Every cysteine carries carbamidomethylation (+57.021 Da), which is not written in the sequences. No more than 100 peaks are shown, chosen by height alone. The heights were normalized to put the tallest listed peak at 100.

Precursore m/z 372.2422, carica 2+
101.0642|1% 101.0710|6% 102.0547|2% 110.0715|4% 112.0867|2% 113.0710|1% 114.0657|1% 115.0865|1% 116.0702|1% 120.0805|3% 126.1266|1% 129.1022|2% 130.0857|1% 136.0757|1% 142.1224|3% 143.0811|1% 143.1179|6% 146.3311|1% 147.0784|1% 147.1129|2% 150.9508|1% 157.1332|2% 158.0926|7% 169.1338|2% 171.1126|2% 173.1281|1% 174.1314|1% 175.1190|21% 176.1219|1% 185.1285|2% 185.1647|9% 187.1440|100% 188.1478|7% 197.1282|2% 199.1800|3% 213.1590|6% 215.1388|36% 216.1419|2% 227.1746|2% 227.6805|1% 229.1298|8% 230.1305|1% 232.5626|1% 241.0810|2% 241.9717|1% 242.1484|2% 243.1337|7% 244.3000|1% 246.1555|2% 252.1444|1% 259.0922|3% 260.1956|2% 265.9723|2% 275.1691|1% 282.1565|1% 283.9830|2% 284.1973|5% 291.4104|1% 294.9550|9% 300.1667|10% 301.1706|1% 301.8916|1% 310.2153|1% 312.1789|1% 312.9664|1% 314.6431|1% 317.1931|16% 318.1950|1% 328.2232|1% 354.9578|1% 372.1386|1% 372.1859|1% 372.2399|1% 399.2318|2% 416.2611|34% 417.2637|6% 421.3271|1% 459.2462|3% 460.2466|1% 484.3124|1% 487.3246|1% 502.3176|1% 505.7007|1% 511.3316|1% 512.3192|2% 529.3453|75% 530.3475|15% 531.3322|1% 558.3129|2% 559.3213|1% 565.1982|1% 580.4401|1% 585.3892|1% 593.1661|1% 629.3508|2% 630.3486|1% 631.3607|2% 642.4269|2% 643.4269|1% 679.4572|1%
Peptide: TLLVAAR, 0.99
PTMs: none; Mass error: -0.4 ppm; Bond coverage: 6 of 6; Precursor neutral mass: 742.470 Da; Order taken from the database: none
Peak annotations: 187.1440 [a2], 529.3453 [y5], 215.1388 [b2], 416.2611 [y4], 175.1190 [y1], 317.1931 [y3], 530.3475 [y5 M+1], 300.1667 [y3-17], 185.1647 [internal LV-28], 229.1298 [y2-17], 188.1478 [a2 M+1], 158.0926 [y1-17], 213.1590 [internal LV], 143.1179 [internal VA-28], 417.2637 [y4 M+1], 284.1973 [internal LVA], 199.1800 [internal LL-28], 642.4269 [y6], 246.1555 [y2], 171.1126 [internal VA], 399.2318 [y4-17], 512.3192 [y5-17], 216.1419 [b2 M+1], 227.1746 [internal LL], 197.1282 [b2-18], 112.0867 [immonium R-17], 242.1484 [internal VAA], 328.2232 [b3], 176.1219 [y1 M+1], 318.1950 [y3 M+1], 143.0811 [internal AA], 115.0865 [internal AA-28], 310.2153 [b3-18], 372.2399 [p^2], 301.1706 [y3-17 M+1], 230.1305 [y2-17 M+1], 643.4269 [y6 M+1]

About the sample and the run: Which fragmentation method? HCD. The peptides are synthetic standards.